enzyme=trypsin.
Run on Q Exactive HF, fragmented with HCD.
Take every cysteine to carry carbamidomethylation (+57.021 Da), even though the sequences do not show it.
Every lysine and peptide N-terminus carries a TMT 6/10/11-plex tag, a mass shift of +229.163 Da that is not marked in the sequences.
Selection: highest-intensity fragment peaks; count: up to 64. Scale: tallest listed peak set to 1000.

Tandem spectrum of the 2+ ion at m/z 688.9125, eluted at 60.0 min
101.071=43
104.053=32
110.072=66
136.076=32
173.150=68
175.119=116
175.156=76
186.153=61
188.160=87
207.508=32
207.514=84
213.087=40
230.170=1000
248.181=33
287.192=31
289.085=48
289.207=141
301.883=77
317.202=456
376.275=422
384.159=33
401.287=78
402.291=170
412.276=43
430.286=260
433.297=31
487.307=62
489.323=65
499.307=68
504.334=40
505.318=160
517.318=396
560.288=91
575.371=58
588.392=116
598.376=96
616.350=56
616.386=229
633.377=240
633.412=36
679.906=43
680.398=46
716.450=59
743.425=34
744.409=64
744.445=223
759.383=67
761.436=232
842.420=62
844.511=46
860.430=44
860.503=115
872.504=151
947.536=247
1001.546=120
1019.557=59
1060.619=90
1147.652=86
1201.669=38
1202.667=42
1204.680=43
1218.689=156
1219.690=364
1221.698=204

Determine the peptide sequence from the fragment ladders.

The neutral mass calculated from the precursor m/z 688.9125 and charge 2+ is 1375.810 Da.

The y series is read from the C-terminus and starts from water plus a proton (19.018):
y1 376.275: +357.257 = K(+229.16)
y2 505.318: +129.043 = E
y3 633.377: +128.059 = Q
y4 761.436: +128.059 = Q
y5 860.503: +99.067 = V
y6 947.536: +87.033 = S
y7 1060.619: +113.083 = L/I
Remainder from the last y ion to MH+: 316.20 = S with the terminal +229.16

b ladder (N-terminus first), start = proton (1.007):
b1 317.202: +316.195 = S with the terminal +229.16
b2 430.286: +113.084 = L/I
b3 517.318: +87.032 = S
b4 616.386: +99.068 = V
b5 744.445: +128.059 = Q
b6 872.504: +128.059 = Q
b7 1001.546: +129.042 = E
End of the b ladder to MH+ - H2O: 357.26 = K(+229.16)

The spectrum matches SISVQQEK, whose calculated mass is 1375.808 Da. The steps do not tell L from I, so the letters chosen there are not shown by the ladders.

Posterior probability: 0.99
Fragment annotation:
whole tag 230.17
b1 317.20
y1 376.28
b3 517.32
b2 430.29
y6 947.54
y3 633.38
y4 761.44
b4 616.39
b5 744.45
a2 402.29
y2 505.32
b6 872.50
a1 289.21
b7 1001.55
a4 588.39
y5 860.50
b4-H2O 598.38
y7 1060.62
b3-H2O 499.31
a3 489.32
y4-NH3 744.41
y2-H2O 487.31
a5 716.45
y3-NH3 616.35
a6 844.51
parent-NH3^2 680.40
parent-H2O^2 679.91
b2-H2O 412.28
Q immonium 101.07
y4-H2O 743.43